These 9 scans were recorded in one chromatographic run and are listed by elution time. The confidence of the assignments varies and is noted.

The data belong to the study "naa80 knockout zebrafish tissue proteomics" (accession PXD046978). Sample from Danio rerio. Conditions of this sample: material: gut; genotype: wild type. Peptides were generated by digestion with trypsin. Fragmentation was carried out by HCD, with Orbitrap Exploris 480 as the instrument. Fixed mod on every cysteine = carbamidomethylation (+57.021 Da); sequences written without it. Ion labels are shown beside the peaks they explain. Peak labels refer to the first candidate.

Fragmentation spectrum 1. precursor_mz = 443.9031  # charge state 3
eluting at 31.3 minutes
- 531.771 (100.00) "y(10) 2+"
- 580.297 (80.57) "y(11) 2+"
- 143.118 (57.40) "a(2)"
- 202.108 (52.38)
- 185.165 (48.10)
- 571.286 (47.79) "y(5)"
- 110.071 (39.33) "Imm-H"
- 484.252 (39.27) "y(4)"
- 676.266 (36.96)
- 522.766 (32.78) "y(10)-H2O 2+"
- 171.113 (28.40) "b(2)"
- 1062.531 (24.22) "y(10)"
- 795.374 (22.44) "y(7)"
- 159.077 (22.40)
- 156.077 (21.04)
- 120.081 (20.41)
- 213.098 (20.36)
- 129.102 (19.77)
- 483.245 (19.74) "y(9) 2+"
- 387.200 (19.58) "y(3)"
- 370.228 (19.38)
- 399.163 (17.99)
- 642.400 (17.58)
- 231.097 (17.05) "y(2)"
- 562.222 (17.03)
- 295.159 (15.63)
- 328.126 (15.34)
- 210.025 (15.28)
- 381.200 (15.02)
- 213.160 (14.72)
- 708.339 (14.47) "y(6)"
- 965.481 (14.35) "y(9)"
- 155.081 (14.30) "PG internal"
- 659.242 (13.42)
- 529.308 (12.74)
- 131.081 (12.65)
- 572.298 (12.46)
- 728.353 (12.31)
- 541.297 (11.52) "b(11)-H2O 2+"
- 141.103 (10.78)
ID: VAPPGLSHSPRPD
Match confidence: 0.99

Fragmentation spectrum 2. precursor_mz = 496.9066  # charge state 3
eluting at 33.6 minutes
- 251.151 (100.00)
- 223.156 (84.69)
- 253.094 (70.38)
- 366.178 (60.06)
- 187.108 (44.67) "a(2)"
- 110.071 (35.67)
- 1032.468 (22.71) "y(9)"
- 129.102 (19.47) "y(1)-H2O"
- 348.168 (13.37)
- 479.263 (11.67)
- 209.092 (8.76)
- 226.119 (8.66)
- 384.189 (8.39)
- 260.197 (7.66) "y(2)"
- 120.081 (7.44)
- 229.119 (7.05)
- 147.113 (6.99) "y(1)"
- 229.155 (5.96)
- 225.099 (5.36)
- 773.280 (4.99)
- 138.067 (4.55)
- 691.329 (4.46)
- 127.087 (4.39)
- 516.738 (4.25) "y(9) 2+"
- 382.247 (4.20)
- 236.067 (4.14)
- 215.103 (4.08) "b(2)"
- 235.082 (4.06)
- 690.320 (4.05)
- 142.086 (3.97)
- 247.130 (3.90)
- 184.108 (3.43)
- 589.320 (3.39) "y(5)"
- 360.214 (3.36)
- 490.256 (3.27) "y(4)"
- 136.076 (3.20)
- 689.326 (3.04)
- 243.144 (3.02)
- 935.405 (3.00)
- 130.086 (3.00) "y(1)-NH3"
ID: DVNKPGCEVDDLK
Match confidence: 0.98

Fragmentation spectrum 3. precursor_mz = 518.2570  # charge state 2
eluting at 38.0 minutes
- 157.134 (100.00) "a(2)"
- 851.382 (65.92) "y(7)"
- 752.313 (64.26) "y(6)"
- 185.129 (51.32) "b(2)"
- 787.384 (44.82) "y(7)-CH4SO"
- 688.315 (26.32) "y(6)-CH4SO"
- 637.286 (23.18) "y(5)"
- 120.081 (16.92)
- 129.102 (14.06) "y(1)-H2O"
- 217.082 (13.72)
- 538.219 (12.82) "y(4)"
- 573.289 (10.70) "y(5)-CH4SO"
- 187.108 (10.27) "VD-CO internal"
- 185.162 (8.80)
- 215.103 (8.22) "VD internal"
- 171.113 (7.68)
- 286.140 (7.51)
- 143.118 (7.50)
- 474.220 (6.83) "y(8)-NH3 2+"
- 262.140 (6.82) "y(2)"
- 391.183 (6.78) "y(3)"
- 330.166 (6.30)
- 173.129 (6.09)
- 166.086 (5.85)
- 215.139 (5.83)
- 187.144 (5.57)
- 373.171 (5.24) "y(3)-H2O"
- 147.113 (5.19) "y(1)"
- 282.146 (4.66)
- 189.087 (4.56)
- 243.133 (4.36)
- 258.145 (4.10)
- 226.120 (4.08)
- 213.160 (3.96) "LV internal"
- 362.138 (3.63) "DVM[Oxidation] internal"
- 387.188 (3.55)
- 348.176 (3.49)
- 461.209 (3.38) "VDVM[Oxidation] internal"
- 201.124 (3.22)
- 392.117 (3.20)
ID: ALVDVM[Oxidation]EDK
Match confidence: 0.99

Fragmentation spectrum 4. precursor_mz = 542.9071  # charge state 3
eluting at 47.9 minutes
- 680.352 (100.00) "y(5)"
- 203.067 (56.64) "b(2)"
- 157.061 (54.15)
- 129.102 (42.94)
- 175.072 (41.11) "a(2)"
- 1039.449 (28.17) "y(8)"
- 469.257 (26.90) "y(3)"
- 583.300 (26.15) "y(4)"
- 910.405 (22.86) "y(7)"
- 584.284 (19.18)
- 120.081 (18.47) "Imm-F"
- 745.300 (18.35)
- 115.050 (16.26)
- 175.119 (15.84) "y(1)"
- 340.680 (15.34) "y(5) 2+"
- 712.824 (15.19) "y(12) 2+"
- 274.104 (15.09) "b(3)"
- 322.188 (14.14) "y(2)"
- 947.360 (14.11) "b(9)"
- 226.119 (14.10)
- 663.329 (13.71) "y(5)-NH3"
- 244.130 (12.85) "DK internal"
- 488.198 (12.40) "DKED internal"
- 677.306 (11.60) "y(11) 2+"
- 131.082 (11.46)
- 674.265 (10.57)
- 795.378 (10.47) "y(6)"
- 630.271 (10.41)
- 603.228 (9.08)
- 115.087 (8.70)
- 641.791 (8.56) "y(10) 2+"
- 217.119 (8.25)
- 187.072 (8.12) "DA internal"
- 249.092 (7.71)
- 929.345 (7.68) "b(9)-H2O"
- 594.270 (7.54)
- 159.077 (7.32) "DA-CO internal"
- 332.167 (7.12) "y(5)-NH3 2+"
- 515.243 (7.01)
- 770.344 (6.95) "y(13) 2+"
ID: SDAADKEDDPNFFR
Match confidence: 0.99

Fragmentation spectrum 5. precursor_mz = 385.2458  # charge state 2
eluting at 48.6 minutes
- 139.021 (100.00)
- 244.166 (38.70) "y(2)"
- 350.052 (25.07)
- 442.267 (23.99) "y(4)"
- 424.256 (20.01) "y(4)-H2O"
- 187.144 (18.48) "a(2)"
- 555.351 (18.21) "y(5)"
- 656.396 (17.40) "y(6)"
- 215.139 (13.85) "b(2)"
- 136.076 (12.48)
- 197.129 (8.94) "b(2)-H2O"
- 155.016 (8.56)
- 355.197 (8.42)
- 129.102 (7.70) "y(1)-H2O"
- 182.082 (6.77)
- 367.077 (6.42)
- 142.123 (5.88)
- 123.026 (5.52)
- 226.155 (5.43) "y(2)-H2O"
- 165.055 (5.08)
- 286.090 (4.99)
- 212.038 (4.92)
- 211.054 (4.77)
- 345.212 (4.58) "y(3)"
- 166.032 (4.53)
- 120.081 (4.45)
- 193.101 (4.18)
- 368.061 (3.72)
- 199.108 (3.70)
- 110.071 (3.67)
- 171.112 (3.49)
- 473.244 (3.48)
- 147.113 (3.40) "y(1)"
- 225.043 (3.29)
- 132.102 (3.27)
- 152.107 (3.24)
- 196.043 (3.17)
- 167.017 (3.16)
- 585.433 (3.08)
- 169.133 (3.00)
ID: LTIPTPK
Match confidence: 0.99

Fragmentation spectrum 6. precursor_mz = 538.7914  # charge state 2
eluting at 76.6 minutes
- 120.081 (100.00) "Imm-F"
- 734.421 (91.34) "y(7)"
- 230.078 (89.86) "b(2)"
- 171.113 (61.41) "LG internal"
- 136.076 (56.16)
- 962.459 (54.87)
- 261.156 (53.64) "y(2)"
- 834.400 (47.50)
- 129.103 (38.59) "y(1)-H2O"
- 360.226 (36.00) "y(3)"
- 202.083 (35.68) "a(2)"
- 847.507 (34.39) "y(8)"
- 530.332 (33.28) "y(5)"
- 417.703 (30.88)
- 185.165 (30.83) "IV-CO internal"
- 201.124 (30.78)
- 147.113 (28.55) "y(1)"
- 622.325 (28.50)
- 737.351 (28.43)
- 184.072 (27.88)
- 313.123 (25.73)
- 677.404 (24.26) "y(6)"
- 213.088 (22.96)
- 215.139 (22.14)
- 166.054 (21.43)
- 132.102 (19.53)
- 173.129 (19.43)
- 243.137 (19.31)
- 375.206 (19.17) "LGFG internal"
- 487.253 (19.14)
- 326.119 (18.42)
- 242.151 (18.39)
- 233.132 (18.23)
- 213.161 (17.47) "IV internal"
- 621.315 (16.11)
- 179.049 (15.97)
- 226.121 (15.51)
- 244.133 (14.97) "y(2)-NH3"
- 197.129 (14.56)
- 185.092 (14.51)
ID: NDLGFGIVNK
Match confidence: 0.99

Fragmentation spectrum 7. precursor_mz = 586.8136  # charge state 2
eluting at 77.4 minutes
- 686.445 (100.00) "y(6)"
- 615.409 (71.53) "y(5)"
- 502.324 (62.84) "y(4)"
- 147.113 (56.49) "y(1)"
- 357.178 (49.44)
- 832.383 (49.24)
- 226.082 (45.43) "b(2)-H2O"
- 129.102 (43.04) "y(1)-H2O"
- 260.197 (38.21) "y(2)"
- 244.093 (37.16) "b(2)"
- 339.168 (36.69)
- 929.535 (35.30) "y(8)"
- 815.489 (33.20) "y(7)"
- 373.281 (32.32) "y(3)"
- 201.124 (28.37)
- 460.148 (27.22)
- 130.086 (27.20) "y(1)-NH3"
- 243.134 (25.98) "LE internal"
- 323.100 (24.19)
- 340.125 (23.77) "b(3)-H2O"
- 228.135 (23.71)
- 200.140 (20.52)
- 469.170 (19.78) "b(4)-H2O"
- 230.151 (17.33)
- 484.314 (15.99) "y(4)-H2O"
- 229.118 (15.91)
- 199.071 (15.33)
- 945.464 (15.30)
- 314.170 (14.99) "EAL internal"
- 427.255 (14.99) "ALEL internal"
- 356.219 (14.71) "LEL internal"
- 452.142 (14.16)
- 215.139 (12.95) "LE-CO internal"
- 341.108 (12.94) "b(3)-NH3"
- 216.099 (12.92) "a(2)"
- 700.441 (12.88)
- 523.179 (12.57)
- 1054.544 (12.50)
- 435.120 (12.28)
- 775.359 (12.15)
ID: ENNEALELLK
Match confidence: 0.99

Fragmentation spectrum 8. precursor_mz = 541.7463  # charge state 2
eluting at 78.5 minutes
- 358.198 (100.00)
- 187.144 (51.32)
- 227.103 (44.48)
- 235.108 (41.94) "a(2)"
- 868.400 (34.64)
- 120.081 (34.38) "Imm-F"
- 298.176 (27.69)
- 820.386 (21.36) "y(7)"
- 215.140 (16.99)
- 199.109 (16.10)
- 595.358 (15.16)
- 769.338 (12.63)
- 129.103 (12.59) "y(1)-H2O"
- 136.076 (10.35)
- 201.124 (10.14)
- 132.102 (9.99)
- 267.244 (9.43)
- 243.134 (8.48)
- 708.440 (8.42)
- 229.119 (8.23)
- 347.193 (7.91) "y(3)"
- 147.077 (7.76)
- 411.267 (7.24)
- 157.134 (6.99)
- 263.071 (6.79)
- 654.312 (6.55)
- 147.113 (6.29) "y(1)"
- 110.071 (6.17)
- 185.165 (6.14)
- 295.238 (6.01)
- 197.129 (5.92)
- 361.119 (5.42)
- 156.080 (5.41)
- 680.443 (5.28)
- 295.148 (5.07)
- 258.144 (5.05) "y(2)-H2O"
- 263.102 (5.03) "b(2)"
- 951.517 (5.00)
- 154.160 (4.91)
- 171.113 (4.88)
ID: DFDNMLAEK
Match confidence: 0.40

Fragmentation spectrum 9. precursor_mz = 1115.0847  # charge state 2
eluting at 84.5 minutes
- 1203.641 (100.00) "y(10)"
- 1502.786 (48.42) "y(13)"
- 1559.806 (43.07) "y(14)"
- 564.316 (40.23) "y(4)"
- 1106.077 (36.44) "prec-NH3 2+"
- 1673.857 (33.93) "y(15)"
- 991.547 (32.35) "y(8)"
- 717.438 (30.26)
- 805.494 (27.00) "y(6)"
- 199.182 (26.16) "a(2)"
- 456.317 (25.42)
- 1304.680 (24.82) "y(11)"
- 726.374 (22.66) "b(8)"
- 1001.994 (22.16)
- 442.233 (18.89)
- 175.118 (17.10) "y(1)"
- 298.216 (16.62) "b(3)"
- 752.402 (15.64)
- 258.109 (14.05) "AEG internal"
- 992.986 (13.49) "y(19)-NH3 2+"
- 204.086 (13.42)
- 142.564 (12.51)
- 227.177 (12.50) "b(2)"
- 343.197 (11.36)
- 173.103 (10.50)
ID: IIAEGANGPTTPDADKIFIER picked at isotope +1
Match confidence: 0.99